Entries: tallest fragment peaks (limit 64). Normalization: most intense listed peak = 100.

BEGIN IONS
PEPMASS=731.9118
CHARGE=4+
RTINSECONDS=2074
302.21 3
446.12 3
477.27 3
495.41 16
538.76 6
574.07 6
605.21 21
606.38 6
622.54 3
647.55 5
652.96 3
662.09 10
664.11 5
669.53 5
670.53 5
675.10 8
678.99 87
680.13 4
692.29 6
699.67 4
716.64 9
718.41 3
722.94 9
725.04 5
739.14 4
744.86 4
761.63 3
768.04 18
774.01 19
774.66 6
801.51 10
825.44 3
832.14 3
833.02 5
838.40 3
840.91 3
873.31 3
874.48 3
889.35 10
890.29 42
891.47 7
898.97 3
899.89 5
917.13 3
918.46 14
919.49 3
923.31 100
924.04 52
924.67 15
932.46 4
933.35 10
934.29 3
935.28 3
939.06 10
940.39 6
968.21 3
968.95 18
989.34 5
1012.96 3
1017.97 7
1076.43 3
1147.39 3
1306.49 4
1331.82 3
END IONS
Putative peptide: (+304.21)-RVGEQDSAPTQEK(+304.21)PTSPGK(+304.21)
Posterior probability: 99%
Matched intensity: 28%; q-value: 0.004; Protein match: Sorbin and SH3 domain-containing protein 1 (SORBS1, Q9BX66); Species: Homo sapiens; Observed mass: 2923.618 Da
Ion assignments: 678.99 = b13(3+) or y14-NH3(3+), 605.21 = y3, 968.95 = y13(2+), 495.41 = b6(2+), 889.35 = y11(2+), 662.09 = y7(2+), 606.38 = y3 iso1, 692.29 = y4, 874.48 = b5, 840.91 = y10(2+), 1076.43 = b7

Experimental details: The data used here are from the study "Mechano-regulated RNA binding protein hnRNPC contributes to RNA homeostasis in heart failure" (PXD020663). Species sampled: Homo sapiens. Proteins were cut into peptides with trypsin. The fragmentation method was CID, and the measurements were made on Orbitrap Fusion Lumos. The fragment scans are low resolution (about ±0.5 m/z).